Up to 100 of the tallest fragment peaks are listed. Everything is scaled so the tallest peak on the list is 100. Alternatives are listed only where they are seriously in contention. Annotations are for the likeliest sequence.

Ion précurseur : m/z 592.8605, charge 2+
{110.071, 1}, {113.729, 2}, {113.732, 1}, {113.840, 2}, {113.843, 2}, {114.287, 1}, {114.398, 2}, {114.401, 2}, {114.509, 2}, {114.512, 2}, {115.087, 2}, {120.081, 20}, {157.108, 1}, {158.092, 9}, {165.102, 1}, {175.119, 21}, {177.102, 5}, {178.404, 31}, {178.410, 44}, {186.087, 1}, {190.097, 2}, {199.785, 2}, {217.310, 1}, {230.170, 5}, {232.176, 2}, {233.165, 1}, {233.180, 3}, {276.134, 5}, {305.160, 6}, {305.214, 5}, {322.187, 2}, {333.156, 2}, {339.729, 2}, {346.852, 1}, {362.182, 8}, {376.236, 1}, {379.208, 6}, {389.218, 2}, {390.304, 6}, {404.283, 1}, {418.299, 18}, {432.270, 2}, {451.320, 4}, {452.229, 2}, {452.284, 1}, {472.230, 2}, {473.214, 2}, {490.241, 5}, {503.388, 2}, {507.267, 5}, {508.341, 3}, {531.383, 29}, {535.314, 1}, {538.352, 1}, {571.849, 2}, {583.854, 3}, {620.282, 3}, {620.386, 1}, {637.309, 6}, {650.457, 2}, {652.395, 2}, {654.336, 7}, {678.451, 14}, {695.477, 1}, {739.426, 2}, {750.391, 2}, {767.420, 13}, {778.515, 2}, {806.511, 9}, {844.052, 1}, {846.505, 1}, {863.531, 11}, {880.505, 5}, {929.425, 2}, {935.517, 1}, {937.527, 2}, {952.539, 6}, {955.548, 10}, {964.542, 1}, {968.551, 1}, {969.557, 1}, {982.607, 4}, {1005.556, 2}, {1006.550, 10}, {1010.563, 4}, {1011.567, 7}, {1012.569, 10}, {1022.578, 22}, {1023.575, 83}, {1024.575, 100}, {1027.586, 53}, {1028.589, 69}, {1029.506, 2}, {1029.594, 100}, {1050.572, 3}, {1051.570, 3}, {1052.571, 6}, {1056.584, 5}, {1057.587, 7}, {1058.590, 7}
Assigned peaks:
175.119  y1 +R
322.187  y2 +F
379.208  y3 +G
507.267  y4 +Q
654.336  y5 +F
767.420  y6 +L
418.299  b1 +[+304.2071]-L
531.383  b2 +L
678.451  b3 +F
806.511  b4 +Q
863.531  b5 +G
157.108  y1-H2O
158.092  y1-NH3
305.160  y2-NH3
362.182  y3-NH3
490.241  y4-NH3
637.309  y5-NH3
750.391  y6-NH3
846.505  b5-NH3
390.304  a1
503.388  a2
650.457  a3
778.515  a4
583.854  precursor-H2O++
333.156  internal FQG
389.218  internal LFQ
120.081  imm(F)
305.214  whole tag
Suggested sequence: [+304.2071]-LLFQGFR (confidence 0.99)
PTMs: a TMTpro tag on the N-terminus
Elemental formula: C51[13C]7H90N12[15N]2O12
Share of listed intensity explained: 24%
Bond coverage: 6 of 6
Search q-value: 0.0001
Neutral mass: 1183.706 Da
Residues the ladder does not order: none

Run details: This one is from Homo sapiens. For digestion, trypsin was used. MS/MS on Orbitrap Fusion Lumos, fragmentation by HCD.